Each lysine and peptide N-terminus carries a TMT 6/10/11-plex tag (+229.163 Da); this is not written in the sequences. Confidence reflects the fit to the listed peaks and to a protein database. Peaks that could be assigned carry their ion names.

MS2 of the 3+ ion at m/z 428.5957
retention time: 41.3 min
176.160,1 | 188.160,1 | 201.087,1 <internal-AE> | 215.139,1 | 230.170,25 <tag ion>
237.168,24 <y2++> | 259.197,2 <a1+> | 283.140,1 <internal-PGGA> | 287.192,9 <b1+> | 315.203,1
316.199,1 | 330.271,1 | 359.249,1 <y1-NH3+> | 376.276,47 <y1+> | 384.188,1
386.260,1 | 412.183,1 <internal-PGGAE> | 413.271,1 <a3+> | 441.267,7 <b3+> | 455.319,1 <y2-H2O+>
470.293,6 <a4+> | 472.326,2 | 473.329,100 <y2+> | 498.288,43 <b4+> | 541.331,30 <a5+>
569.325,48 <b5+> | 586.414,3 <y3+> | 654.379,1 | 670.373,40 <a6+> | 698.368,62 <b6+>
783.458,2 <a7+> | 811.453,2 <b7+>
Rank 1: GPGGAELPK (confidence 0.99)
Bonds covered: 7 of 8; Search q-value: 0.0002; Protein match: Sodium chloride cotransporter 69, isoform E (Ncc69, M9PI37); Observed mass: 1282.765 Da; Order not shown by the fragments: P2-G3

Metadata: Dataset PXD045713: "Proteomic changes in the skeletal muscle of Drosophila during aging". Sampled organism(s): Drosophila melanogaster. Experimental condition: run type: fraction series; strain: w1118; material: thorax (skeletal muscle), male; mixed conditions: age 1 week and 8 weeks; fraction: 15. The protease here was trypsin. Acquisition: HCD on Orbitrap Fusion.